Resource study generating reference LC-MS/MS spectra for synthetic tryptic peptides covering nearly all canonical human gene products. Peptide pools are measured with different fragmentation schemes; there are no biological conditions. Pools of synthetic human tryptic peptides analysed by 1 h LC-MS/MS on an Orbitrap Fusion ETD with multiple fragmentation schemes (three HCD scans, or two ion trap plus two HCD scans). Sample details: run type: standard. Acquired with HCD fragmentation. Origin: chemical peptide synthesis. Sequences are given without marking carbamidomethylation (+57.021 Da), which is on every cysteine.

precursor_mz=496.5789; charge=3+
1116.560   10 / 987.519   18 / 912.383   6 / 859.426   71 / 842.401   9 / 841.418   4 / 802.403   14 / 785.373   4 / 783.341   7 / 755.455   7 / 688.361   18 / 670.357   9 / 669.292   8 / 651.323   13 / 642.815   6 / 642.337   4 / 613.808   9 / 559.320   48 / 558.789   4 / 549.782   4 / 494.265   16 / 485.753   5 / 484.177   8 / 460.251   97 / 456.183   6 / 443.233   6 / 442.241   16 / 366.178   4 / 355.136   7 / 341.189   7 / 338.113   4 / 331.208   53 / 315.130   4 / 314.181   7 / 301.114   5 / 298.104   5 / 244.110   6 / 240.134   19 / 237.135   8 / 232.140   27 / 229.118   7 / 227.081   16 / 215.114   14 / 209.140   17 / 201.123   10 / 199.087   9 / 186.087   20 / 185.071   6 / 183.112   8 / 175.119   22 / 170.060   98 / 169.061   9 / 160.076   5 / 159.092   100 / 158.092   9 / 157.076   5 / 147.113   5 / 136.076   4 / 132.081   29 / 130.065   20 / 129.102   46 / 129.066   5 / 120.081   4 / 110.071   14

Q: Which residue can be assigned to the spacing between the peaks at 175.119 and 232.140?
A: A gap of 57.021 fits glycine (G), residue mass 57.021.

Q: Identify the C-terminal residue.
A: R, arginine.

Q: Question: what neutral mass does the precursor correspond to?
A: 1486.715 Da, found by subtracting 1.00728 from the m/z and multiplying the difference by 3.

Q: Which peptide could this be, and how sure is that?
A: WGQEKGNEVEVGR, 99%

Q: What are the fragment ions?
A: 158.092 y1-NH3 | 159.092 immonium W | 175.119 y1 | 186.087 int. GQ | 201.123 int. EV-CO | 215.114 y2-NH3 | 229.118 int. EV | 232.140 y2 | 244.110 b2 | 301.114 int. GNE | 314.181 y3-NH3 | 315.130 int. GQE | 331.208 y3 | 355.136 b3-NH3 | 442.241 y4-H2O | 460.251 y4 | 484.177 b4-NH3 | 485.753 y9-NH3++ | 494.265 y9++ | 549.782 y10-H2O++ | 558.789 y10++ | 559.320 y5 | 613.808 y11-H2O++ | 642.815 y12-NH3++ | 651.323 y12++ | 669.292 b6-NH3 | 670.357 y6-H2O | 688.361 y6 | 783.341 b7-NH3 | 785.373 y7-NH3 | 802.403 y7 | 841.418 y8-H2O | 842.401 y8-NH3 | 859.426 y8 | 912.383 b8-NH3 | 987.519 y9 | 1116.560 y10

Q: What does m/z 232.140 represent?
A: m/z 232.140 is due to y2, that is, the last 2 residues (GR), charge 1+.

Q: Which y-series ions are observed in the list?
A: y1, y2, y3, y4, y5, y6, y7, y8, y9, y10 and y12.